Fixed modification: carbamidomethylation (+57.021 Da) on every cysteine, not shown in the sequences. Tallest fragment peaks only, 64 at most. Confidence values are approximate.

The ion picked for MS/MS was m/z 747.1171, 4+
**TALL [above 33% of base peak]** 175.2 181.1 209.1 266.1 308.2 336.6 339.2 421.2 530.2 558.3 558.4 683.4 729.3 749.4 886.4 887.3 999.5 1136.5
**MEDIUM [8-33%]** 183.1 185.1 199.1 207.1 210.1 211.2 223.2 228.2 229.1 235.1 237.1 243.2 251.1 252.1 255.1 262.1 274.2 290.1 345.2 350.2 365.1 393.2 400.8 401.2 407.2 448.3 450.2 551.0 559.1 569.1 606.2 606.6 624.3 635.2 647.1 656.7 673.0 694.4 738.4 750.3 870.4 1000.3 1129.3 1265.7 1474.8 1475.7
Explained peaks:
| m/z | ion |
|---|---|
| 175.2 | y1 +R |
| 393.2 | y3 +AF |
| 450.2 | y4 +G |
| 635.2 | y6 +GQ |
| 749.4 | y7 +N |
| 886.4 | y8 +H |
| 999.5 | y9 +I |
| 1136.5 | y10 +H |
| 569.1 | y10++ |
| 1265.7 | y11 +Q(deam) |
| 738.4 | y13++ +PL |
| 209.1 | b2 +HA |
| 308.2 | b3 +V |
| 421.2 | b4 +I |
| 211.2 | b4++ |
| 558.3 | b5 +H |
| 336.6 | b6++ +N |
| 400.8 | b7++ +Q |
| 181.1 | a2 |
| 290.1 | b3-H2O or y5++ |
| 870.4 | y15++ or b8-NH3 |
| 750.3 | y7 isotope |
| 1000.3 | y9 isotope |
Interpretation: HAVIHNQSNGSTYTPLQ(deam)HIHNGQGAFR 40%; HAVIHNQSN(deam)GSTYTPLQHIHNGQGAFR 40%; HAVIHNQSNGSTYTPLQHIHN(deam)GQGAFR 10%
The doubt is over which residue is modified.
Protein match: 2-oxoglutarate dehydrogenase E1 component (sucA, P0AFG5)

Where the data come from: The sample comes from Escherichia coli. Cleavage enzyme: trypsin. The mass spectrometer used for acquisition was Orbitrap Fusion Lumos. Fragment m/z values are accurate only to about 0.5.